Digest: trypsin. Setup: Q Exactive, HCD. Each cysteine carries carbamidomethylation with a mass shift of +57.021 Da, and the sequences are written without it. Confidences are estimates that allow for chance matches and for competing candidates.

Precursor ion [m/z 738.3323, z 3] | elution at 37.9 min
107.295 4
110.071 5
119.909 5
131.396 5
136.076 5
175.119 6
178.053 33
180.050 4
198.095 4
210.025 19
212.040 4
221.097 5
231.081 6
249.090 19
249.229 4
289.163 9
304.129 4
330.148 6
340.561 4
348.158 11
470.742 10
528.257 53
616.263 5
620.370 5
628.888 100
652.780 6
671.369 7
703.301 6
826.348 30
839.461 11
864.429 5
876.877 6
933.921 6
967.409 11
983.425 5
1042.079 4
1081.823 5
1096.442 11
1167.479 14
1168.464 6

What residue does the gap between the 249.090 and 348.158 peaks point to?
Gap of 99.068 observed, consistent with residue mass 99.068 for valine (V).

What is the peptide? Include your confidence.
{"M(ox)TVLTPSYHAETYSPDDNR": 0.99}

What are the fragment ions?
y1 at 175.12, y2 at 289.16, y5 at 616.26, y6 at 703.30, y8 at 967.41, y9 at 1096.44, y10 at 1167.48, y11^2+ at 652.78, y14^2+ at 826.35, y15^2+ at 876.88, b2 at 249.09, b3 at 348.16, b2-H2O at 231.08, b3-H2O at 330.15, a2 at 221.10, immonium H at 110.07, immonium Y at 136.08

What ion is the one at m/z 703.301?
m/z 703.301 is due to y6, that is, the last 6 residues (SPDDNR), charge 1+.

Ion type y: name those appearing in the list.
y1, y2, y5, y6, y8, y9, y10, y11, y14 and y15.

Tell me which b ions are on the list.
b2 and b3.

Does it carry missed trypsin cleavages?
None were missed.